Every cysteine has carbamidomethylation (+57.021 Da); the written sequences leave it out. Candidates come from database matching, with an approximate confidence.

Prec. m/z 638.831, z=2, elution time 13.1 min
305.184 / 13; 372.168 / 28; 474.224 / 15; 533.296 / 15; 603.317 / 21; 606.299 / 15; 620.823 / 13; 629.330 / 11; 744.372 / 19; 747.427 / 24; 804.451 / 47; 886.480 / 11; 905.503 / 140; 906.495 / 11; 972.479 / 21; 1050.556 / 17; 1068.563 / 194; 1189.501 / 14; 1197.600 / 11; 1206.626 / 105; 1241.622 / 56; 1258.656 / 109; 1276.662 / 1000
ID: AHYTGTLLDGTK (0.99)
Modified residues: none
Calculated monoisotopic mass: 1275.6459 Da
Explained intensity: 80%
Bond coverage: 7 of 11
Neutral mass: 1275.647 Da
Order not shown by the fragments: T6-L7, L8-D9, G10-K12
Peaks accounted for:
* 305.184 = y3
* 372.168 = b3
* 533.296 = y5
* 603.317 = y11++
* 744.372 = b7
* 747.427 = y7
* 804.451 = y8
* 905.503 = y9
* 972.479 = b9
* 1050.556 = y10-H2O
* 1068.563 = y10
* 1276.662 = prec

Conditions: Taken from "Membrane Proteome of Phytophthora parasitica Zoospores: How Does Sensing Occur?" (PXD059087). This sample is of Phytophthora nicotianae origin. Conditions of this sample: material: zoospore flagella membrane fraction; time: zoospore stage; medium: V8 liquid medium, then 2% water agar for 7 days, zoospores released in water; extract: membrane-enriched (Mem-PER), SDS-PAGE gel band in-gel tryptic digest. enzyme=trypsin. The measurements were made on timsTOF Pro.